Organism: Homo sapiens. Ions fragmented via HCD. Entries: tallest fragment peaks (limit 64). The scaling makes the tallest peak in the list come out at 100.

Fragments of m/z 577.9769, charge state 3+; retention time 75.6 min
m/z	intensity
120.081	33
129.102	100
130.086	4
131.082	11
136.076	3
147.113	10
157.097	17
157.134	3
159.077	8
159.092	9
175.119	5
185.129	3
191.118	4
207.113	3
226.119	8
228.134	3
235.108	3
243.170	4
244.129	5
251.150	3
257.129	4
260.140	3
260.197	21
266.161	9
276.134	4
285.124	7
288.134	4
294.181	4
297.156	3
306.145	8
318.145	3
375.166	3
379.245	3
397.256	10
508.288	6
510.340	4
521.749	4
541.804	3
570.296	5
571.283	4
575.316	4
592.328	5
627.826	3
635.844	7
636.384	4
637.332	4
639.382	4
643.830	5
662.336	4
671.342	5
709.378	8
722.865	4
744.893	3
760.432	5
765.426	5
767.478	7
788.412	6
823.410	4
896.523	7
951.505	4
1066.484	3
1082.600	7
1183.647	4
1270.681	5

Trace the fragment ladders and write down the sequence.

The precursor at m/z 577.9769, charge 3+, has a neutral mass of 1730.909 Da.

From the C-terminus, the y series, with water plus one proton (19.018) as its origin:
y2 260.197: +241.179 = a gap consistent with K + L/I
y3 397.256: +137.059 = H
y4 510.340: +113.084 = L/I
y5 639.382: +129.042 = E
y6 767.478: +128.096 = K
y7 896.523: +129.045 = E
y8 1082.600: +186.077 = W
y9 1183.647: +101.047 = T
y10 1270.681: +87.034 = S
From the last y ion up to MH+: 461.24 = a gap, not read here

b series | from N-terminus | start H+ (1.007):
b? 157.097: +156.090 = a gap consistent with R, or G + V
b? 244.129: +87.032 = S

From b 244.129, y 1270.681 and the neutral mass: 218.11 = a gap consistent with A + F

What the steps support is <gap 156.090>S<gap 218.11>STWEKELH<gap 241.179>; they leave the rest open. L = Leu or Ile.

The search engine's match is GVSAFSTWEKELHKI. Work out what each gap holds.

Gap 156.090 -> GV (156.090)
Gap 218.11 -> AF (218.106)
Gap 241.179 -> KI (241.179)
Its calculated mass is 1730.899 Da, and the precursor gives 1730.909.

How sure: confident, 99%
Assignments: 260.197 [y(2) +KI], 397.256 [y(3) +H], 510.340 [y(4) +L], 639.382 [y(5) +E], 767.478 [y(6) +K], 896.523 [y(7) +E], 1082.600 [y(8) +W], 541.804 [y(8)²⁺], 1183.647 [y(9) +T], 592.328 [y(9)²⁺], 1270.681 [y(10) +S], 635.844 [y(10)²⁺], 709.378 [y(11)²⁺ +F], 744.893 [y(12)²⁺ +A], 788.412 [y(13)²⁺ +S], 157.097 [b(2) +GV], 244.129 [b(3) +S], 243.170 [y(2)-NH3], 379.245 [y(3)-H2O], 226.119 [b(3)-H2O], 297.156 [b(4)-H2O], 129.102 [a(2)], 131.082 [internal-SA-CO], 159.077 [internal-SA], 207.113 [internal-FS-CO], 235.108 [internal-FS], 251.150 [internal-LH], 260.140 [internal-TW-CO], 266.161 [internal-HK], 288.134 [internal-TW], 306.145 [internal-SAF], 375.166 [internal-STW], 508.288 [internal-KELH], 120.081 [Imm-F], 159.092 [Imm-W]